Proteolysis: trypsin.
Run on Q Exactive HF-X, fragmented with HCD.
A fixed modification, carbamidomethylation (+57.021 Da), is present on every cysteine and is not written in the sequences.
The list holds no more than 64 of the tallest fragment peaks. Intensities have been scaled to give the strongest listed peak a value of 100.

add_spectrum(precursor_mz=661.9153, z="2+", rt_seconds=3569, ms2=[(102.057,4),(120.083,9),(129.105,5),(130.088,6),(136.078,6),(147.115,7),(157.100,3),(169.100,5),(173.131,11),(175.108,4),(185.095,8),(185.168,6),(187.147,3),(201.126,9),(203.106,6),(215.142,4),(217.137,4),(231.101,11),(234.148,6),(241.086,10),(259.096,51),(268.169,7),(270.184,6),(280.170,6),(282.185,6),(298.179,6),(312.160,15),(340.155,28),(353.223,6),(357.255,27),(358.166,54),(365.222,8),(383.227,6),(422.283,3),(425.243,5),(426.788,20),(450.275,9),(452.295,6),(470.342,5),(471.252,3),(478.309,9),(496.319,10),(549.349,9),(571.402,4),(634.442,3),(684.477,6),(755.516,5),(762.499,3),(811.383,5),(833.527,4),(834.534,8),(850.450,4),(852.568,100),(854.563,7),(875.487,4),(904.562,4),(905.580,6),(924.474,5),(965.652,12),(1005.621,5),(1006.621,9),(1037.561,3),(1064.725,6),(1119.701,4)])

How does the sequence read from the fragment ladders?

The precursor at m/z 661.9153, charge 2+, has a neutral mass of 1321.816 Da.

y series (read from the C-terminus; start 19.018, water plus a proton):
y1 147.115: +128.097 = K
y3 357.255: +210.140 = tentatively L/I + P, order unknown
y4 470.342: +113.087 = L/I
y6 684.477: +214.135 = tentatively L/I + T, order unknown
y7 755.516: +71.039 = A
y8 852.568: +97.052 = P
y9 965.652: +113.084 = L/I
y10 1064.725: +99.073 = V
Whole peptide (MH+) minus the last y ion: 258.10 = maybe E + E

b ladder, starting at 1.007 for a proton, read from the N-terminus:
b2 259.096: +258.089 = maybe E + E
b3 358.166: +99.070 = V
b4 471.252: +113.086 = L/I

So far the sequence reads (258.089 Da)VLPA(214.135 Da)L(210.140 Da)K, with masses in place of the unread parts. Mass does not tell L from I, so L stands for either.

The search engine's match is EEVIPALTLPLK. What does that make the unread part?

Gap 258.089 -> EE (258.085)
Gap 214.135 -> LT (214.132)
Gap 210.140 -> PL (210.137)
Calculated mass 1321.786 Da; observed 1321.816 Da.

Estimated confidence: fairly high, 90%
Ions assigned:
102.057 → a1
129.105 → y1-H2O
130.088 → y1-NH3
147.115 → y1
169.100 → internal PA
187.147 → internal LT-CO
215.142 → internal LT
231.101 → a2
241.086 → b2-H2O
259.096 → b2
282.185 → internal IPA
340.155 → b3-H2O
357.255 → y3
358.166 → b3
426.788 → y8++
470.342 → y4
471.252 → b4
496.319 → internal PALTL
684.477 → y6
755.516 → y7
852.568 → y8
965.652 → y9
1064.725 → y10